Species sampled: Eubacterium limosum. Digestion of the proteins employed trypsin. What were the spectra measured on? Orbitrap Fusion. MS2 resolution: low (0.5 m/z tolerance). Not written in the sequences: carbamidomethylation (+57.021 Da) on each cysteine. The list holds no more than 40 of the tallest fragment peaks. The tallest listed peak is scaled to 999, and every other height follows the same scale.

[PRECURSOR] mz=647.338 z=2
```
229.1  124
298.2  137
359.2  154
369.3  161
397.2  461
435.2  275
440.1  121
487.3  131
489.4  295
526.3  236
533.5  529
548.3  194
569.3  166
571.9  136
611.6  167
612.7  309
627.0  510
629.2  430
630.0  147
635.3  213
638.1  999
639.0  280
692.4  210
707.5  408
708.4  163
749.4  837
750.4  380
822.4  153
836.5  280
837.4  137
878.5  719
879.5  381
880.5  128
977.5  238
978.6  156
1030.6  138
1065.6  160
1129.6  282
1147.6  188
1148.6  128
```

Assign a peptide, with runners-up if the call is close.
EVTQEGYQLVK [0.99]

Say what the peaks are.
ion	m/z
b2	229.1
y3	359.2
b4-H2O	440.1
y4	487.3
y9^2+	533.5
b5-H2O	569.3
precursor-H2O^2+	638.1
y6	707.5
y6 13C	708.4
y7	836.5
y7 13C	837.4
b9-H2O	1030.6
y9	1065.6
b10-H2O	1129.6
b10	1147.6
b10 13C	1148.6

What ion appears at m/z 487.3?
The signal at m/z 487.3 is annotated y4: the last 4 residues (QLVK), charge 1+.

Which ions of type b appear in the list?
b2 and b10.

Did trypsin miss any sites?
Zero missed sites.